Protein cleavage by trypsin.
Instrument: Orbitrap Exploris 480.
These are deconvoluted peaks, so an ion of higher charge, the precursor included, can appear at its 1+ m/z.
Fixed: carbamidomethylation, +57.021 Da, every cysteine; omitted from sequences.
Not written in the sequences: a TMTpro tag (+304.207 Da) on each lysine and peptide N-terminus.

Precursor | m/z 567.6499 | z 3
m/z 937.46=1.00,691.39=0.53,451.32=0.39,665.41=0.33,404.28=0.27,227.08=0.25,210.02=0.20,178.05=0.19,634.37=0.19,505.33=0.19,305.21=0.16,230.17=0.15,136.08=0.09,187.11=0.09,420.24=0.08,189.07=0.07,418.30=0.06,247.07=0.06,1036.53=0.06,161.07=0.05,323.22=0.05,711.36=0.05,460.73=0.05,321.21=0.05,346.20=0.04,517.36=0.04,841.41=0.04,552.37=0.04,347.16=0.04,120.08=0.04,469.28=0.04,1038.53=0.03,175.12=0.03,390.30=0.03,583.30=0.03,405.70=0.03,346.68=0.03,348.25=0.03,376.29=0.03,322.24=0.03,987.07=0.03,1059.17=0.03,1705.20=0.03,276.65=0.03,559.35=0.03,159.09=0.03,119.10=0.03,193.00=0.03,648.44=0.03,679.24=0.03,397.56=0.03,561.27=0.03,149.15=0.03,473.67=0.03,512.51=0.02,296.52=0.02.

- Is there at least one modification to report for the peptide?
  No, none to report.

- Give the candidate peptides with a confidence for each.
  1. VTEGMDVVDK (prob. 99%)

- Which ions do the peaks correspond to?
  int(GM-28) (161.07), int(GM) (189.07), int(MD) (247.07), tag ion (305.21), a1 (376.29), b1 (404.28), y1 (451.32), b2 (505.33), b3 (634.37), y3 (665.41), b4 (691.39), b6 (937.46), b7 (1036.53)

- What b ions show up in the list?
  b1, b2, b3, b4, b6 and b7.

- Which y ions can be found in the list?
  y1 and y3.

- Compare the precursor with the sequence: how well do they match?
  The calculated m/z equals 567.6510; accordingly, the error equals -1.9 ppm.